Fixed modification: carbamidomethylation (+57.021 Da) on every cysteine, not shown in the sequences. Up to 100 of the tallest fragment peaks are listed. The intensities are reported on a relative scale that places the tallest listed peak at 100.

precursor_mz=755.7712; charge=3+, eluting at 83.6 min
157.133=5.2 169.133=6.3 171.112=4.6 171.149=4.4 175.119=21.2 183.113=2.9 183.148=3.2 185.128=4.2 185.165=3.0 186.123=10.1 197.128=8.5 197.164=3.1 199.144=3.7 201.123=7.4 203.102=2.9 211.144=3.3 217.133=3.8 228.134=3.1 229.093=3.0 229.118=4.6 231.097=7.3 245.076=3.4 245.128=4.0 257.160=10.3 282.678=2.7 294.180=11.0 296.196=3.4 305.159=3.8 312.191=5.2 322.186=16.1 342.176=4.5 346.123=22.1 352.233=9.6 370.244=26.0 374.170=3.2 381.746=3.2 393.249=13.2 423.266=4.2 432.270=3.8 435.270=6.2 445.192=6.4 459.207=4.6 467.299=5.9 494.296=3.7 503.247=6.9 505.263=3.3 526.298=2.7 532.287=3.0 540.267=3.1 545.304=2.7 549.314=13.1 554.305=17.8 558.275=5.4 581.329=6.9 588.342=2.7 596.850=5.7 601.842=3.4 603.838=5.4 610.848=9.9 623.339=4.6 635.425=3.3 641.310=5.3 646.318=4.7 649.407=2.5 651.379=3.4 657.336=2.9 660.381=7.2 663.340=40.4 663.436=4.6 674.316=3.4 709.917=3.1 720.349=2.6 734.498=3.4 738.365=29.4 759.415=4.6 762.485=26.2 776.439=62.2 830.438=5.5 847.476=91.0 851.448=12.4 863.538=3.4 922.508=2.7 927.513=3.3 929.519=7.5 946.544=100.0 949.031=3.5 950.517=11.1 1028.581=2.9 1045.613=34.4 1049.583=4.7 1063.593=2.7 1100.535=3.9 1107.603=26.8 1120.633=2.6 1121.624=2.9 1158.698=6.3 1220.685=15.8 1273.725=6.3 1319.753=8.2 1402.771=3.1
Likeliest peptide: AGKLPPVVTEDLVVALNNLFR (99%)
Modifications: none
Molecular formula: C104H173N27O29
Intensity explained: 77%
Bonds covered: 16 of 20
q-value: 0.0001
From protein: AAA+ ATPase domain-containing protein (Moth_0638, Q2RKS3)
Position in protein: 1126-1146
Taxon: Moorella thermoacetica
Neutral mass: 2264.292 Da
Residues the ladder does not order: A1-K3, L16-N17
Assigned peaks:
| m/z | ion |
|---|---|
| 175.119 | y1 |
| 322.186 | y2 |
| 435.270 | y3 |
| 549.314 | y4 |
| 776.439 | y6 |
| 847.476 | y7 |
| 946.544 | y8 |
| 1045.613 | y9 |
| 1158.698 | y10 |
| 1273.725 | y11 |
| 1402.771 | y12 |
| 257.160 | b3 |
| 370.244 | b4 |
| 467.299 | b5 |
| 282.678 | b6++ |
| 762.485 | b8 |
| 381.746 | b8++ |
| 863.538 | b9 |
| 432.270 | b9++ |
| 1107.603 | b11 |
| 554.305 | b11++ |
| 1220.685 | b12 |
| 610.848 | b12++ |
| 1319.753 | b13 |
| 660.381 | b13++ |
| 709.917 | b14++ |
| 305.159 | y2-NH3 |
| 532.287 | y4-NH3 |
| 759.415 | y6-NH3 |
| 929.519 | y8-NH3 |
| 1028.581 | y9-NH3 |
| 352.233 | b4-H2O |
| 423.266 | b9-H2O++ |
| 545.304 | b11-H2O++ |
| 601.842 | b12-H2O++ |
| 651.379 | b13-H2O++ |
| 157.133 | int. AL-CO |
| 169.133 | int. PV-CO |
| 171.112 | int. VA |
| 171.149 | int. VV-CO |
| 183.113 | int. VT-H2O |
| 183.148 | int. LP-CO |
| 185.128 | int. AL |
| 186.123 | int. GK |
| 197.128 | int. PV |
| 199.144 | int. VV |
| 201.123 | int. VT |
| 203.102 | int. TE-CO |
| 211.144 | int. LP |
| 228.134 | int. LN |
| 229.093 | int. NN |
| 229.118 | int. DL |
| 231.097 | int. TE |
| 245.076 | int. ED |
| 294.180 | int. PPV |
| 296.196 | int. PVV |
| 342.176 | int. LNN |
| 346.123 | int. TED |
| 393.249 | int. PPVV |
| 445.192 | int. VTED |
| 459.207 | int. TEDL |
| 494.296 | int. PPVVT |
| 623.339 | int. PPVVTE |
| 641.310 | int. PVVTED |

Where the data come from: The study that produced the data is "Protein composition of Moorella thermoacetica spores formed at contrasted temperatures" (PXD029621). The specimen is from Moorella thermoacetica ATCC 39073. The protease here was trypsin. Acquisition details: instrument Exactive Plus, fragmentation HCD.